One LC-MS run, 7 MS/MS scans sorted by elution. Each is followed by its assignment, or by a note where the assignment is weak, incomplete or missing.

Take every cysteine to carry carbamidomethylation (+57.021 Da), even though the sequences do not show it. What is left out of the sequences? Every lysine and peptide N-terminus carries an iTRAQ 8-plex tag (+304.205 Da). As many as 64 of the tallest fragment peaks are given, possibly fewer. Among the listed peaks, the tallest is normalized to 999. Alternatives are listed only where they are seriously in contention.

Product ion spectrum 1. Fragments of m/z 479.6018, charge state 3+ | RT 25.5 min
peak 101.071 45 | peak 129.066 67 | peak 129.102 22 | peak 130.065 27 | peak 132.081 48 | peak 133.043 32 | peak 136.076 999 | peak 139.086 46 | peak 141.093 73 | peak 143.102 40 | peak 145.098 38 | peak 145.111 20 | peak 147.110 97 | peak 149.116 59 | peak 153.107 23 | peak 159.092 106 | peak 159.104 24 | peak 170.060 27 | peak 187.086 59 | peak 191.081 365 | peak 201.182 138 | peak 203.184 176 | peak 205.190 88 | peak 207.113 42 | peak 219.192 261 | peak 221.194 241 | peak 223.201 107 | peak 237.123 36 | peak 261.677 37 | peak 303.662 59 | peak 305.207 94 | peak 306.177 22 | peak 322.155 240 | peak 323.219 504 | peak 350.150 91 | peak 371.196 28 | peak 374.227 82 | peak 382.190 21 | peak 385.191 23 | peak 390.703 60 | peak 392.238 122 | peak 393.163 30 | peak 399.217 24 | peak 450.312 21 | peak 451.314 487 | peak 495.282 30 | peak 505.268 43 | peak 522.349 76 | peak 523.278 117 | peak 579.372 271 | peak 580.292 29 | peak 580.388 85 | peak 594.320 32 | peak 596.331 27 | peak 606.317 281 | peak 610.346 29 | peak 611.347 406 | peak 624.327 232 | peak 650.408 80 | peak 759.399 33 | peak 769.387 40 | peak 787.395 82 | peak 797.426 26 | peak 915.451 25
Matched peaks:
- immonium Y, 136.076
- y1, 451.314
- b3-H2O, 606.317
- y3, 579.372
- b3, 624.327
- b1, 392.238
- b2, 523.278
- b4, 787.395
- y4, 650.408
- y2, 522.349
- internal AG, 129.066
- internal AG-CO, 101.071
- b2-H2O, 505.268
- b4-H2O, 769.387
- y2^2+, 261.677
- a4, 759.399
- a2, 495.282
- a3, 596.331
- b6, 915.451
Candidates:
  SMTYAGAK (0.99)
Bonds covered: 7 of 7 | Precursor neutral mass: 1435.784 Da

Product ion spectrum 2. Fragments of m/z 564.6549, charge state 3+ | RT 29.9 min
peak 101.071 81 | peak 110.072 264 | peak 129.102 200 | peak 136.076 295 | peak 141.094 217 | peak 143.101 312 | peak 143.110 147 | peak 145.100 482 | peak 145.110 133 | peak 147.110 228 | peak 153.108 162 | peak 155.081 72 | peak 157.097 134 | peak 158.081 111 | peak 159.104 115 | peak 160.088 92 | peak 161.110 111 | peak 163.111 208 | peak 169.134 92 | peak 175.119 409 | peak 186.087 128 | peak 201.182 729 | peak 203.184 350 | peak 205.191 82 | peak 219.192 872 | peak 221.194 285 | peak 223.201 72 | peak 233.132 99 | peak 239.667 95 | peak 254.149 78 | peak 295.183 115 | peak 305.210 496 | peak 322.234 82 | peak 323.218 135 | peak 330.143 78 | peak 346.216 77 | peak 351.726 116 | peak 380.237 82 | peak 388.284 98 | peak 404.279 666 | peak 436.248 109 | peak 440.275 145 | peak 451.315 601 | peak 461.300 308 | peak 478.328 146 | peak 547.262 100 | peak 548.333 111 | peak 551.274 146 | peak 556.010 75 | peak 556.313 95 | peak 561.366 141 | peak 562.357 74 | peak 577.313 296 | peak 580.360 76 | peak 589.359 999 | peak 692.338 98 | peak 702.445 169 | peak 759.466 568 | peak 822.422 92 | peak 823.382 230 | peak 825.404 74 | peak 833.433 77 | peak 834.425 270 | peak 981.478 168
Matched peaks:
- b3, 589.359
- b1, 404.279
- y1, 451.315
- b5, 759.466
- whole tag, 305.210
- b2, 461.300
- y5, 834.425
- b4, 702.445
- a3, 561.366
- y2, 548.333
- immonium Q, 101.071
Candidates:
  VGQLGVGDNN(-17.03)K (0.55)
  VGQLGVGDN(-17.03)NK (0.20)
Precursor neutral mass: 1690.943 Da

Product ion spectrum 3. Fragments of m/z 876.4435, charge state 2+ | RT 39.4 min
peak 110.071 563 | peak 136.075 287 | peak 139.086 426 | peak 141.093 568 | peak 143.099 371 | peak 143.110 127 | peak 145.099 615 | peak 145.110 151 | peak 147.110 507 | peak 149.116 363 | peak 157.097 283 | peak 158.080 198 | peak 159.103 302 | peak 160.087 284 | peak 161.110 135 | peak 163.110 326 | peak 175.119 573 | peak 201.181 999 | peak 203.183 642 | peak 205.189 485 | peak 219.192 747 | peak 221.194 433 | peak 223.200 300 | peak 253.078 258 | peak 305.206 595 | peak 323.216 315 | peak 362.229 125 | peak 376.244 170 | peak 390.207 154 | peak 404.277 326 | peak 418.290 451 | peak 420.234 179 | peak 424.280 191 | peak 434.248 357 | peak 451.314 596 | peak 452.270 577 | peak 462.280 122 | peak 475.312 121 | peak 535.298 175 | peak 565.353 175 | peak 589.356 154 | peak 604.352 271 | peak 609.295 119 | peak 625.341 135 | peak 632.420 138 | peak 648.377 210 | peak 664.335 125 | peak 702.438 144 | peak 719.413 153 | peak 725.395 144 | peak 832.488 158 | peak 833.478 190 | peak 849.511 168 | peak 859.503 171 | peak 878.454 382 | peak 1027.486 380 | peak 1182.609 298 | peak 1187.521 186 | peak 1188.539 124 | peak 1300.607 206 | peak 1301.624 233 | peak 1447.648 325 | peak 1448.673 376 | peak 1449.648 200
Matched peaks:
- y1, 175.119
- immonium H, 110.071
- y8, 1027.486
- y10, 1300.607
- a1, 424.280
- y9, 1187.521
- y4, 535.298
- b3, 725.395
- y5, 664.335
- b7^2+, 609.295
Candidates:
  FLCPHEEVFNR (0.85)
Bonds covered: 6 of 10 | Precursor neutral mass: 1750.872 Da

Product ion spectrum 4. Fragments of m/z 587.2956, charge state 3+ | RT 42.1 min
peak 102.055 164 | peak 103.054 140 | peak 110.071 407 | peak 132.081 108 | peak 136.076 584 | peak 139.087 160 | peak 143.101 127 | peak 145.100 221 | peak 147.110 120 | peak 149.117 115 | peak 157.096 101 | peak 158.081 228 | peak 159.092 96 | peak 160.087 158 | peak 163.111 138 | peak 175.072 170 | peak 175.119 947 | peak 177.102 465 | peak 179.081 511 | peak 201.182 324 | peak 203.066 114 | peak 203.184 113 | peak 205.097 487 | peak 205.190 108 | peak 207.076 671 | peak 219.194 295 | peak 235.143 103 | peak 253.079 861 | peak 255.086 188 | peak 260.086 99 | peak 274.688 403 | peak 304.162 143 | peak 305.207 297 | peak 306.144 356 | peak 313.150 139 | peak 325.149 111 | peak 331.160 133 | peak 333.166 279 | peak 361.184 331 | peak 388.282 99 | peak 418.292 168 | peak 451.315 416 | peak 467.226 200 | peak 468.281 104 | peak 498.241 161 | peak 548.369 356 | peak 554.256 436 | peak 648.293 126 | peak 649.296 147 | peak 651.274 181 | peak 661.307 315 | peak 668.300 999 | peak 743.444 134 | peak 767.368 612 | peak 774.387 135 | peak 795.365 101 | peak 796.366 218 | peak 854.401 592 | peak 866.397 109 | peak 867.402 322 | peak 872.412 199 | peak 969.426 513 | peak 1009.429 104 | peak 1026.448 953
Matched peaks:
- y1, 175.119
- b5-H2O, 854.401
- immonium Y, 136.076
- y3-H2O^2+, 205.097
- immonium H, 110.071
- y5, 661.307
- b5, 872.412
- immonium E, 102.055
- y4, 498.241
- y6, 774.387
- y5^2+, 331.160
- b1, 468.281
Candidates:
  YSMEGLLYAHDR as its M+1 isotope (0.98)
Bonds covered: 6 of 11 | Protein: Protein PALS1 (C7M84_012786, A0A3R7M7A1) | Precursor neutral mass: 1758.865 Da (M+1 peak)

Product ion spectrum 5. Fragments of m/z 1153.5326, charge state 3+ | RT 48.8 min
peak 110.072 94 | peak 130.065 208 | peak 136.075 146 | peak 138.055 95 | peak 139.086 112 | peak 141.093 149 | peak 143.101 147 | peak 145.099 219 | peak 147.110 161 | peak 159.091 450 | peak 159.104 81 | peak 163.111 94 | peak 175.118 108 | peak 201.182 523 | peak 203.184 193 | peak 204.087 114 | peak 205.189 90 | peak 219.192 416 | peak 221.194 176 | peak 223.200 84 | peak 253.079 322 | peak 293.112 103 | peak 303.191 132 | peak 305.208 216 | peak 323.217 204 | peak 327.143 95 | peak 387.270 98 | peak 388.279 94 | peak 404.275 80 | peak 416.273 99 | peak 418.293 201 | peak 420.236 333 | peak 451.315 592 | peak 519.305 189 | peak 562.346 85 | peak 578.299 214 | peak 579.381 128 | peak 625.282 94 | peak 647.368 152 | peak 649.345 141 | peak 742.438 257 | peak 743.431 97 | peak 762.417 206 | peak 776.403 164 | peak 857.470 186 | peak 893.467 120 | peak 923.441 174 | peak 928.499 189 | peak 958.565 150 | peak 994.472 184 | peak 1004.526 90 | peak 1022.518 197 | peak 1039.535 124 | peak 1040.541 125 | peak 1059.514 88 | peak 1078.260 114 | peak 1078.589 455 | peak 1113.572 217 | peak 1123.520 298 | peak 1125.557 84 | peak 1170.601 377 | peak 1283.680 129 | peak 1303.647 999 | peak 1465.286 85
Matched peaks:
- y1, 451.315
- immonium W, 159.091
- y8, 1170.601
- b1, 420.236
- b7, 1123.520
- y3, 742.438
- y7, 1113.572
- whole tag, 305.208
- b2, 519.305
- y5, 928.499
- y4, 857.470
- b6, 994.472
- b5, 923.441
- b4, 776.403
- b3, 647.368
- immonium Y, 136.075
- y9, 1283.680
- y2, 579.381
- y6-NH3 iso1, 1040.541
- y6-NH3, 1039.535
- b7-CH4SO, 1059.514
- y2-NH3, 562.346
Candidates:
  DVQEM(+15.99)AEGSEDDGFWSALGGQADYQK as its M+1 isotope (0.99)
Bonds covered: 15 of 25 | Protein: Gelsolin (C7M84_011321, A0A3R7MUZ7) | Precursor neutral mass: 3457.576 Da (M+1 peak)

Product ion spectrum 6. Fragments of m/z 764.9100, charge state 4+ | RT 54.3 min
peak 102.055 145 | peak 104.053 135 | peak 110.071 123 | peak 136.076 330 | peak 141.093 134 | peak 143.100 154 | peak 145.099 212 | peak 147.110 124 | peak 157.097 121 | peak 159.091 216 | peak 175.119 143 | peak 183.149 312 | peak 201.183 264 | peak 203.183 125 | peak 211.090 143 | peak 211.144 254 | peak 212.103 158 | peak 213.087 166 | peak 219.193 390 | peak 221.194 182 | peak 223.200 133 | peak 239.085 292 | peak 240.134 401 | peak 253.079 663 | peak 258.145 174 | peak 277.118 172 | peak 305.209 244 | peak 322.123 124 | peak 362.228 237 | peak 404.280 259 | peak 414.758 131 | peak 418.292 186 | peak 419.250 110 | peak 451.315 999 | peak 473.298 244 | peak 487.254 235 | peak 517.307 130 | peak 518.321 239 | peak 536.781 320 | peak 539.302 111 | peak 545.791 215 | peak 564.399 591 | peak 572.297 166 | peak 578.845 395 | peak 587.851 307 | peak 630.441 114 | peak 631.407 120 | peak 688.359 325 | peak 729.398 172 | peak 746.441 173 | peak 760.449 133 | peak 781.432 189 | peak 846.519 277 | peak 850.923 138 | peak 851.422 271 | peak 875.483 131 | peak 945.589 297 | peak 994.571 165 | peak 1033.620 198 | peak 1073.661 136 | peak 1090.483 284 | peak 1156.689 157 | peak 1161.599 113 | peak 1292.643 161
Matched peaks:
- y1, 451.315
- y2, 564.399
- internal TGV-H2O, 240.134
- whole tag, 305.209
- b2, 518.321
- internal PIFE, 487.254
- y7, 1033.620
- internal TGV, 258.145
- b4, 746.441
- b4-NH3, 729.398
- b9, 1292.643
- immonium E, 102.055
- immonium M, 104.053
- b5, 875.483
- y7^2+, 517.307
- b3, 631.407
- b8, 1161.599
- b1, 419.250
Candidates:
  NVIDENTAMPIFEIEPDTGVIK as its M+3 isotope (0.90)
Bonds covered: 10 of 21 | Protein: Cj-cadherin (C7M84_005465, A0A3R7PST9) | Precursor neutral mass: 3055.611 Da (M+3 peak)

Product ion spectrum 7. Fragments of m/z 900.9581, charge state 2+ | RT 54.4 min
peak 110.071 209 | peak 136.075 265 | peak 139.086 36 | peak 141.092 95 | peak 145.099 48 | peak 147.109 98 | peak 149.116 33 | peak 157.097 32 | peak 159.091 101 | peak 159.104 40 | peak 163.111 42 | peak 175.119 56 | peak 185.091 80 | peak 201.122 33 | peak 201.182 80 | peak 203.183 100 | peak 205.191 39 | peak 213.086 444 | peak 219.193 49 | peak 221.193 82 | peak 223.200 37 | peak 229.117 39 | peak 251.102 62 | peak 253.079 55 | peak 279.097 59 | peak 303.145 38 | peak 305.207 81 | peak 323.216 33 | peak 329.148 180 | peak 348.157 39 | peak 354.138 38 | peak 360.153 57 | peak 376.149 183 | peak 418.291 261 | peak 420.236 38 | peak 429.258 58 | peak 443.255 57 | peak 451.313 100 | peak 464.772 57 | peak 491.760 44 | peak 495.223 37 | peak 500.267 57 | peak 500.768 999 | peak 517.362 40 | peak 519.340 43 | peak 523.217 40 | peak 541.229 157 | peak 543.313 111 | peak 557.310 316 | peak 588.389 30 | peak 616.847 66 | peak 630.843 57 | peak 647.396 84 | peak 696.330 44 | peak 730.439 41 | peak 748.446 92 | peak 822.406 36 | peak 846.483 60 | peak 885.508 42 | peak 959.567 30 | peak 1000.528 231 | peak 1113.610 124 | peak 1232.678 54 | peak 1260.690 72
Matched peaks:
- b6^2+, 500.768
- internal PD, 213.086
- b7^2+, 557.310
- immonium Y, 136.075
- b1, 418.291
- b6, 1000.528
- immonium H, 110.071
- internal PDY, 376.149
- y2, 329.148
- y4, 541.229
- b7, 1113.610
- b4, 748.446
- b3, 647.396
- internal PD-CO, 185.091
- b8, 1260.690
- internal DY-CO, 251.102
- internal DY, 279.097
- internal FPD, 360.153
- b8^2+, 630.843
- a8, 1232.678
- b6-H2O^2+, 491.760
- b2, 519.340
- b5, 885.508
- b4-H2O, 730.439
- y4-H2O, 523.217
- internal DL, 229.117
- internal THD, 354.138
- internal DL-CO, 201.122
Candidates:
  LTQTHDLFPDYF (0.99)
Bonds covered: 9 of 11 | Protein: Glucosylceramidase (C7M84_005259, A0A423TIA5) | Precursor neutral mass: 1799.902 Da

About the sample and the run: The sample comes from Penaeus vannamei. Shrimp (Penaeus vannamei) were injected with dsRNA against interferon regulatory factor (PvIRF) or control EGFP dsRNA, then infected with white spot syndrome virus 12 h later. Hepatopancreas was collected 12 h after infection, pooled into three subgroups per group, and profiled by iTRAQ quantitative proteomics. Experimental condition: material: hepatopancreas; treatment: white spot syndrome virus infection; time: 12 h post infection. Peptides were produced with trypsin as the protease. Instrument for these spectra: Q Exactive HF.